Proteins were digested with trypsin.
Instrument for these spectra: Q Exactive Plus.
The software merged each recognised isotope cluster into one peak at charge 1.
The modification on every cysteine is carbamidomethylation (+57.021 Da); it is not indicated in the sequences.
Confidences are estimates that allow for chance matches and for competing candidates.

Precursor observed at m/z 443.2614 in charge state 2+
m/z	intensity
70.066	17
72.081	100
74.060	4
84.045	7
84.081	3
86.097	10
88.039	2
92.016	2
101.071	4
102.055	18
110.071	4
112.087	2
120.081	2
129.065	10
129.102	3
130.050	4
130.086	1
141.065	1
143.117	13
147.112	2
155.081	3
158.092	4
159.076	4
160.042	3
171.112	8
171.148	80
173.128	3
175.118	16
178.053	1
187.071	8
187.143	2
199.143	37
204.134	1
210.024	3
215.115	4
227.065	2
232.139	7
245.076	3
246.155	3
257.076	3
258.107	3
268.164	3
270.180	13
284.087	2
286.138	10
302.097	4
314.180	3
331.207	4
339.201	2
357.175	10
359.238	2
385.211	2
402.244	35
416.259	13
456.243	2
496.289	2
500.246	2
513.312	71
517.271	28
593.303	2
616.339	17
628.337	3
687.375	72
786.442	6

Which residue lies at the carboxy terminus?
R (arginine).

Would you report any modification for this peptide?
No.

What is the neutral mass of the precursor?
Using (m/z − 1.00728) × 2, the mass is 884.508 Da.

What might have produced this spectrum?
VVAVDAVGR
Posterior probability: 0.99

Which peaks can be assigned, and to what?
175.118 y1 | 232.139 y2 | 331.207 y3 | 402.244 y4 | 517.271 y5 | 616.339 y6 | 687.375 y7 | 786.442 y8 | 199.143 b2 | 270.180 b3 | 158.092 y1-NH3 | 215.115 y2-NH3 | 314.180 y3-NH3 | 500.246 y5-NH3 | 385.211 y8-NH3++ | 171.148 a2 | 143.117 internal VA-CO | 159.076 internal DA-CO | 171.112 internal VA | 187.071 internal DA | 286.138 internal AVD | 357.175 internal AVDA | 72.081 immonium V | 88.039 immonium D | 112.087 immonium R-NH3

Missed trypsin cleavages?
The peptide contains none.

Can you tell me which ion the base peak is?
That's immonium V at m/z 72.081, in other words the immonium ion of valine.

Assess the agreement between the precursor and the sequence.
Error in ppm: +0.3 (calculated m/z 443.2613).

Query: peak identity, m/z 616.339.
m/z 616.339 corresponds to y6, i.e. the last 6 residues (VDAVGR), charge 1+.